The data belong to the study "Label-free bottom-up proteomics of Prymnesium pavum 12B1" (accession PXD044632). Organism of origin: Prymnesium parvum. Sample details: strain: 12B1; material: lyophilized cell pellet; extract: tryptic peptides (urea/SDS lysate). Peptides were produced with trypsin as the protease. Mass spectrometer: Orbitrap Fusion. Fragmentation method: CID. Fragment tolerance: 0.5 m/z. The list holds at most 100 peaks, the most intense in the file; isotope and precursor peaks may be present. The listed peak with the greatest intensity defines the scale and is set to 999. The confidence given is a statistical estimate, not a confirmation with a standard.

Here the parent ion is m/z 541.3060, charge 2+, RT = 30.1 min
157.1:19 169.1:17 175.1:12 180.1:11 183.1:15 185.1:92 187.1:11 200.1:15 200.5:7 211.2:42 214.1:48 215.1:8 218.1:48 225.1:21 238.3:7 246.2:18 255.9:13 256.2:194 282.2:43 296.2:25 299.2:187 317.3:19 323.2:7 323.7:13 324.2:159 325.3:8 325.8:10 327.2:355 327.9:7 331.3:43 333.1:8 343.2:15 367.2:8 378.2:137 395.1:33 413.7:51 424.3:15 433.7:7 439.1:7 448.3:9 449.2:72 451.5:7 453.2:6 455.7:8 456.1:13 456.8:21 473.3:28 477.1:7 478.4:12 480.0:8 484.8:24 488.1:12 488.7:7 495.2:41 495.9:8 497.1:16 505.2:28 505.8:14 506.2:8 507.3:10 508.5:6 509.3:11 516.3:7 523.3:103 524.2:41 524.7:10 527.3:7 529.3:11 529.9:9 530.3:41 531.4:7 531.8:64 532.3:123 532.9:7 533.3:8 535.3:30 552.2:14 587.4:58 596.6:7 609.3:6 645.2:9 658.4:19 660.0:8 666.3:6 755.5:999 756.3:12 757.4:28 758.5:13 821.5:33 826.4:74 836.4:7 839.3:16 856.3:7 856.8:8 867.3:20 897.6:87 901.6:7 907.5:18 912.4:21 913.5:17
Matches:
  LAAAPAGGGVAAR (0.99)
Modifications: none; Molecular formula: C46H80N16O14; Calculated mass: 1080.6040 Da; Matched intensity: 63%; Bond coverage: 7 of 12; From protein: Beta-glucosidase (AB1Y20_005555, A0AB34J3N6); Protein positions: 649-661; Protein's organism: Prymnesium parvum
Labelled peaks:
b(2)	185.1
b(3)	256.2
a(4) or y(3)-H2O	299.2
b(4)	327.2
y(9)++	378.2
y(10)++	413.7
y(11)++	449.2
y(5)	473.3
y(12)++	484.8
b(6)	495.2
y(6)	530.3
y(6) isotope	531.4
parent-H2O++	532.3
y(7)	587.4
y(9)	755.5
y(9) isotope	756.3
y(10)	826.4
y(11)	897.6